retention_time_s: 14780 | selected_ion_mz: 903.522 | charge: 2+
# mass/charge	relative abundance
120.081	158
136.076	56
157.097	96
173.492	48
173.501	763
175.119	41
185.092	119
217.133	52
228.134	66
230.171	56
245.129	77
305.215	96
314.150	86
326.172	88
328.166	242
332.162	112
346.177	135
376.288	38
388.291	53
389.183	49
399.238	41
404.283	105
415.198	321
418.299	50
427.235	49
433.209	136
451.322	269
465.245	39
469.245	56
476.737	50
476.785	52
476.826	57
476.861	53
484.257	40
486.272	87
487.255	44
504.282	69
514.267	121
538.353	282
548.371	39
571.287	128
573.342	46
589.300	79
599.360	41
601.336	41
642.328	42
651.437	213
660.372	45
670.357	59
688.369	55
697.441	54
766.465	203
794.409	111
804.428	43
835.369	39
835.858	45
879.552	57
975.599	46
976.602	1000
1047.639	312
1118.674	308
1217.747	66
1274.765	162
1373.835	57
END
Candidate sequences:
1. SPFTVGVAAPLDLSK[TMTpro] - 99%
Mods: a TMTpro tag on K15; Formula: C77[13C]7H137N17[15N]2O24; Theoretical neutral mass: 1805.0259 Da; Share of listed intensity explained: 69%; Bonds covered: 13 of 14; From protein: Filamin-B (Flnb, Q80X90); Protein positions: 932-946; Protein's organism: Mus musculus; Residues the ladder does not order: S1-P2
Assigned peaks: 120.081 is imm(F), 157.097 is a2, 185.092 is b2, 217.133 is int(PF-28), 228.134 is int(GVA), 245.129 is int(PF), 305.215 is cleaved tag, 314.150 is b3-18, 326.172 is int(PLD), 328.166 is int(PFT-18), 332.162 is b3, 346.177 is int(PFT), 415.198 is b4-18, 433.209 is b4, 451.322 is y1, 514.267 is b5-18, 538.353 is y2, 571.287 is b6-18, 589.300 is b6, 601.336 is int(PFTVGV), 651.437 is y3, 660.372 is a7, 670.357 is b7-18, 688.369 is b7, 766.465 is y4, 879.552 is y5, 976.602 is y6, 1047.639 is y7, 1118.674 is y8, 1217.747 is y9, 1274.765 is y10, 1373.835 is y11

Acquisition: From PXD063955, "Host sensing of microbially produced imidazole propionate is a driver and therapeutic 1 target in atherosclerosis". Sample from Mus musculus. enzyme=trypsin. For these measurements the instrument was Orbitrap Fusion and fragmentation was done by HCD.